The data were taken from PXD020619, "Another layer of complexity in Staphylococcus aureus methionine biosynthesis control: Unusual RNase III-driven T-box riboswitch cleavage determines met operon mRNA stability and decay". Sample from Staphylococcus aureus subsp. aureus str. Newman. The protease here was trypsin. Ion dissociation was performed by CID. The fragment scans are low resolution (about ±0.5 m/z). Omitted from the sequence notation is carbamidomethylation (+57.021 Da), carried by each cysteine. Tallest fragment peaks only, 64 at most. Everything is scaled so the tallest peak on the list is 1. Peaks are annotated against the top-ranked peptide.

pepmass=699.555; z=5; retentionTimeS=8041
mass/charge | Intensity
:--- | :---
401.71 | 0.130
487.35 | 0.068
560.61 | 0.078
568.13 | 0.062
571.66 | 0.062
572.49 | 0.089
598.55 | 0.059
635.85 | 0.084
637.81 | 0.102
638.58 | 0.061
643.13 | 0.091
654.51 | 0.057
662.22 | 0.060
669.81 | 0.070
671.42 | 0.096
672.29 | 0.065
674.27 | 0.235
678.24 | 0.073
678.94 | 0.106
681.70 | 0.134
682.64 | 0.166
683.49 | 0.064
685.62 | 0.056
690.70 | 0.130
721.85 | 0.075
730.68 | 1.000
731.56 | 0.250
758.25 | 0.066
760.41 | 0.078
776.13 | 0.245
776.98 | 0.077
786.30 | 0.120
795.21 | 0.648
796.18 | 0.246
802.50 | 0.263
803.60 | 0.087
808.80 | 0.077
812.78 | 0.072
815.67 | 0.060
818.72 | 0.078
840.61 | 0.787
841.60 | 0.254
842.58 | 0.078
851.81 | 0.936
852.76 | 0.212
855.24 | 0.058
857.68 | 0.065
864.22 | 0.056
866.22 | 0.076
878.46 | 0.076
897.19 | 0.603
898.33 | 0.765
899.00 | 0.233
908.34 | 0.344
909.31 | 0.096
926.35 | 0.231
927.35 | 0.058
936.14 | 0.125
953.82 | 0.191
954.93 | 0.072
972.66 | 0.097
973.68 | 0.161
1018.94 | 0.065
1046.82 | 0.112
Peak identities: 730.68 (y12++) | 795.21 (y13++ +E) | 851.81 (y14++ +I) | 908.34 (y15++ +L) | 972.66 (y16++ +E) | 898.33 (y22+++) | 936.14 (y23+++ +L) | 802.50 (b8) | 401.71 (b8++) | 572.49 (b11++ +PED) | 637.81 (b12++ +M) | 776.13 (b14++ +EF) | 840.61 (b15++ +E) | 897.19 (b16++ +L) | 953.82 (b17++ +I) | 803.60 (b8 isotope)
Top hit: SHHNVGGLPEDMEFELIEPINTLFKDEVRK
Probability correct: 90%
Modifications: none; Cleavages seen: 9 of 29; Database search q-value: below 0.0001; Species: Staphylococcus aureus; Stretches of unproven order: S1-G7, P9-D11, E13-F14, P19-K30